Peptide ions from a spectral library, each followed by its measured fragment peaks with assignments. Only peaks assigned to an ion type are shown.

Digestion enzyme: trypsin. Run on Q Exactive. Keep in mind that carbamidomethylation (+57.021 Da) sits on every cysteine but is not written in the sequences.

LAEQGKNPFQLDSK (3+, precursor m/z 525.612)
    102.055 = 27 <imm E>
    120.081 = 27 <imm F>
    129.102 = 100 <y1-18>
    130.086 = 25 <y1-17>
    147.113 = 38 <y1>
    157.134 = 48 <a2>
    185.129 = 27 <b2>
    234.145 = 55 <y2>
    349.173 = 16 <y3>
    373.188 = 15 <internal-PFQ>
    462.258 = 15 <y4>
    573.287 = 12 <y5-17>
    590.313 = 11 <y5>
    601.297 = 10 <internal-PFQLD>
    737.377 = 11 <y6>
    834.435 = 63 <y7>
    948.468 = 13 <y8>
Reliability: 0.99

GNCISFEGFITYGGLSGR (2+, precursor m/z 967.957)
    102.055 = 6 <imm E>
    120.081 = 18 <imm F>
    133.043 = 57 <imm C(cam)>
    136.076 = 8 <imm Y>
    158.093 = 5 <y1-17>
    172.072 = 20 <b2>
    175.119 = 6 <y1>
    232.141 = 6 <y2>
    235.109 = 5 <internal-SF>
    332.103 = 61 <b3>
    361.152 = 5 <internal-CIS>
    546.300 = 27 <y6>
    709.359 = 21 <y7>
    810.417 = 31 <y8>
    923.485 = 19 <y9>
    1070.560 = 7 <y10>
    1127.579 = 69 <y11>
    1256.635 = 43 <y12>
    1403.671 = 17 <y13>
    1490.738 = 100 <y14>
Reliability: 0.99

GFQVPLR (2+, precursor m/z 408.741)
    101.070 = 36 <imm Q>
    120.081 = 100 <imm F>
    158.092 = 3 <y1-17>
    175.119 = 42 <y1>
    177.103 = 84 <a2>
    183.149 = 10 <internal-PL-28>
    197.128 = 5 <internal-VP>
    205.097 = 16 <b2>
    211.144 = 10 <internal-PL>
    271.177 = 4 <y2-17>
    288.203 = 4 <y2>
    333.156 = 3 <b3>
    367.246 = 2 <y3-18>
    368.230 = 24 <y3-17>
    385.256 = 78 <y3>
    484.323 = 33 <y4>
    595.359 = 21 <y5-17>
    612.383 = 46 <y5>
Reliability: 0.99

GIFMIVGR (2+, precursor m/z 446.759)
    104.054 = 2 <imm M>
    112.087 = 4 <imm R-17>
    120.081 = 100 <imm F>
    143.118 = 74 <a2>
    158.093 = 11 <y1-17>
    171.113 = 13 <b2>
    175.120 = 20 <y1>
    185.166 = 7 <internal-IV-28>
    213.160 = 4 <internal-IV>
    215.115 = 13 <y2-17>
    217.138 = 10 <internal-MI-28>
    232.141 = 9 <y2>
    245.132 = 8 <internal-MI>
    251.122 = 29 <internal-FM-28>
    279.117 = 21 <internal-FM>
    314.183 = 12 <y3-17>
    318.181 = 10 <b3>
    331.209 = 29 <y3>
    392.200 = 5 <internal-IFM>
    444.293 = 70 <y4>
    575.335 = 49 <y5>
    722.404 = 59 <y6>
Reliability: 0.99

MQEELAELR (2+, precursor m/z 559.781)
    101.071 = 8 <imm Q>
    102.055 = 8 <imm E>
    104.054 = 100 <imm M>
    158.093 = 12 <y1-17>
    175.120 = 41 <y1>
    185.129 = 7 <internal-LA>
    201.087 = 9 <internal-AE>
    241.082 = 9 <internal-EE-18>
    243.081 = 16 <b2-17>
    259.094 = 10 <internal-EE>
    260.107 = 19 <b2>
    271.178 = 12 <y2-17>
    288.204 = 48 <y2>
    314.171 = 7 <internal-ELA>
    389.149 = 5 <b3>
    417.246 = 10 <y3>
    485.254 = 6 <y8-18^2>
    488.283 = 26 <y4>
    601.368 = 32 <y5>
    712.399 = 5 <y6-18>
    730.411 = 33 <y6>
    841.439 = 8 <y7-18>
    859.455 = 77 <y7>
    970.488 = 30 <y8-17>
    987.510 = 12 <y8>
Reliability: 0.99